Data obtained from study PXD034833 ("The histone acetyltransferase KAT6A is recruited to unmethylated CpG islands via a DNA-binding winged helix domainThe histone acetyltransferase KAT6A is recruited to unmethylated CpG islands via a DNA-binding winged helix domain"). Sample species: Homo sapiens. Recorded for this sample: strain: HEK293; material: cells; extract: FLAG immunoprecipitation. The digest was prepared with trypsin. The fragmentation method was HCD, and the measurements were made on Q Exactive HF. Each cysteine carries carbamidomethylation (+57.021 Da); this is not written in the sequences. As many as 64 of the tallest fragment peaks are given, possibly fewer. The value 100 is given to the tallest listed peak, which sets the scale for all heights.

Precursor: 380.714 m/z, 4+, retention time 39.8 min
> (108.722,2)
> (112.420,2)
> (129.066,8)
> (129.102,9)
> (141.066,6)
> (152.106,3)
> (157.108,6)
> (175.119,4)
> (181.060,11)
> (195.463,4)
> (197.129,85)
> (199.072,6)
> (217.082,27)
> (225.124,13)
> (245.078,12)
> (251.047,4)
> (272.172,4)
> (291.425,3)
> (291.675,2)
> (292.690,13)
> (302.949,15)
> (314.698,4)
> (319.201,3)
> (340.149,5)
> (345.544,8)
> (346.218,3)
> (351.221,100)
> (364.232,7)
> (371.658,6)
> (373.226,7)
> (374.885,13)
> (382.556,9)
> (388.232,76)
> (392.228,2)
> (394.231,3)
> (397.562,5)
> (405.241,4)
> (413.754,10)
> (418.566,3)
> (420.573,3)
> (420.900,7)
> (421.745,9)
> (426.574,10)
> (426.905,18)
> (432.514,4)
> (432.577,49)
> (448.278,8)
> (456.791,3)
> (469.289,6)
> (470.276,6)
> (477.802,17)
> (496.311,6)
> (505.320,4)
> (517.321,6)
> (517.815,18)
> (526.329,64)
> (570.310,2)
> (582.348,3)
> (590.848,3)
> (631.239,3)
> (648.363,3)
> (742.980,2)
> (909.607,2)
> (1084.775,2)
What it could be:
- (-17.03)-QLDEPKLERRPR (0.99)
Modifications: cyclisation to pyroglutamate on the N-terminus
Formula: C65H110N22O20
Share of listed intensity explained: 60%
Protein match: Eukaryotic translation initiation factor 4B (EIF4B, P23588)
Order not shown by the fragments: L7-E8
Explained peaks:
> (108.722,2) (?)
> (112.420,2) (?)
> (129.066,8) (?)
> (129.102,9) (?)
> (141.066,6) (?)
> (152.106,3) (?)
> (157.108,6) (y1-18)
> (175.119,4) (y1)
> (181.060,11) (?)
> (195.463,4) (y4^3)
> (197.129,85) (a2)
> (199.072,6) (?)
> (217.082,27) (DE-28 internal)
> (225.124,13) (b2)
> (245.078,12) (DE internal)
> (251.047,4) (?)
> (272.172,4) (y2)
> (291.425,3) (?)
> (291.675,2) (?)
> (292.690,13) (y4^2)
> (302.949,15) (?)
> (314.698,4) (?)
> (319.201,3) (?)
> (340.149,5) (b3)
> (345.544,8) (?)
> (346.218,3) (?)
> (351.221,100) (y8^3)
> (364.232,7) (?)
> (371.658,6) (?)
> (373.226,7) (?)
> (374.885,13) (?)
> (382.556,9) (?)
> (388.232,76) (?)
> (392.228,2) (?)
> (394.231,3) (y9^3)
> (397.562,5) (?)
> (405.241,4) (y6-17^2)
> (413.754,10) (y6^2)
> (418.566,3) (?)
> (420.573,3) (?)
> (420.900,7) (?)
> (421.745,9) (?)
> (426.574,10) (?)
> (426.905,18) (?)
> (432.514,4) (?)
> (432.577,49) (y10^3)
> (448.278,8) (?)
> (456.791,3) (?)
> (469.289,6) (y7-17^2)
> (470.276,6) (y11^3)
> (477.802,17) (y7^2)
> (496.311,6) (?)
> (505.320,4) (?)
> (517.321,6) (y8-18^2)
> (517.815,18) (y8-17^2)
> (526.329,64) (y8^2)
> (570.310,2) (?)
> (582.348,3) (?)
> (590.848,3) (y9^2)
> (631.239,3) (?)
> (648.363,3) (y10^2)
> (742.980,2) (?)
> (909.607,2) (?)
> (1084.775,2) (?)